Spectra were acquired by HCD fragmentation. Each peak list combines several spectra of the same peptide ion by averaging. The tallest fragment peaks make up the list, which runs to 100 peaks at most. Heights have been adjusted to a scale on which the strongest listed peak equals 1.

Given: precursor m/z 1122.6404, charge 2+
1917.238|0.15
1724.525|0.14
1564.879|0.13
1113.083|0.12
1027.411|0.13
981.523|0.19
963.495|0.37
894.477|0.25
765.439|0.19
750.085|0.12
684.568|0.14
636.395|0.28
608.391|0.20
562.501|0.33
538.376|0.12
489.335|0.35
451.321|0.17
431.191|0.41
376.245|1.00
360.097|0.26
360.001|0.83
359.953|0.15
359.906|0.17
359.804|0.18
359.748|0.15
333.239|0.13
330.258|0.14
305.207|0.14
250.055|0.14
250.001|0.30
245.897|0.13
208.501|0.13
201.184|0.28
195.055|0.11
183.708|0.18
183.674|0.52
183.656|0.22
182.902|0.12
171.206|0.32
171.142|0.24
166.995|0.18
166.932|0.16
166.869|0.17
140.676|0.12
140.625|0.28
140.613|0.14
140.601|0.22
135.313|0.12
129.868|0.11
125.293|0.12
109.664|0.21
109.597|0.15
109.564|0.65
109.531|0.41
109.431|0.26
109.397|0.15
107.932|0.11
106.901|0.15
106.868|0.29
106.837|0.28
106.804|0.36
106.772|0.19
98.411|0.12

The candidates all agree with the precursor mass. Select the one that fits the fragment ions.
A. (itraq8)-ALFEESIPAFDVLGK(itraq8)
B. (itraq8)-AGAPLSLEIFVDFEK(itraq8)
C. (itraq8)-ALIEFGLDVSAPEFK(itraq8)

Best fit: A
Tally of matched b and y ions: 7 for A, 2 for B and 3 for C.

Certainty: 0.99
Peaks accounted for:
intact tag: 305.207
b1: 376.245
internal PAFD: 431.191
y1: 451.321
b2: 489.335
a3: 608.391
b3: 636.395
b4: 765.439
b5: 894.477
b6-H2O: 963.495
b6: 981.523